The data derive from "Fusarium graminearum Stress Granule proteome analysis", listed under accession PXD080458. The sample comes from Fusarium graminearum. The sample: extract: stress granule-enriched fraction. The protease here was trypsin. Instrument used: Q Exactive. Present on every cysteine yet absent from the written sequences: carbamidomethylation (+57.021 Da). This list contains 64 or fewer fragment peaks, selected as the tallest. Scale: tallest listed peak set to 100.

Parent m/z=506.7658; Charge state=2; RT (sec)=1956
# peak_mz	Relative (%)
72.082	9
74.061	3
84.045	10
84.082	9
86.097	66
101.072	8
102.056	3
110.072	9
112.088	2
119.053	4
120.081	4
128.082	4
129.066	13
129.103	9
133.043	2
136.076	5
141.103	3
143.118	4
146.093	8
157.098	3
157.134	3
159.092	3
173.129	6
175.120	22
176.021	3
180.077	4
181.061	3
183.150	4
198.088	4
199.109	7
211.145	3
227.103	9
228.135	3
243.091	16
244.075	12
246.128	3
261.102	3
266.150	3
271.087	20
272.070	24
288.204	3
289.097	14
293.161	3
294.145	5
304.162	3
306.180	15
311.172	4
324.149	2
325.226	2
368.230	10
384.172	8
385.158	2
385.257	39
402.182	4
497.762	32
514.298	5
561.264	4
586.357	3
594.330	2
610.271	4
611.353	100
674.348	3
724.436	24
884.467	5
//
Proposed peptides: {"QCLPEPLR": "firm"}
Modified residues: only the fixed ones
Mass error: -0.1 ppm
Matched intensity: 72%
From protein: Uncharacterized protein (FUG_LOCUS306131, A0A2H3GWD6)
Precursor neutral mass: 1011.517 Da
Order taken from the database: none
Annotation:
84.045  imm E-H2O
86.097  imm L/I
101.072  a1
102.056  imm E
112.088  imm R-NH3
133.043  imm C(cam)
175.120  y1
183.150  LP-CO internal
199.109  PE-CO internal
211.145  LP internal
227.103  PE internal
261.102  a2
271.087  b2-H2O
272.070  b2-NH3
288.204  y2
289.097  b2
306.180  y5++
368.230  y3-NH3
384.172  b3-H2O
385.158  b3-NH3
385.257  y3
402.182  b3
497.762  precursor-H2O++
514.298  y4
594.330  y5-NH3
610.271  b5-H2O
611.353  y5
724.436  y6
884.467  y7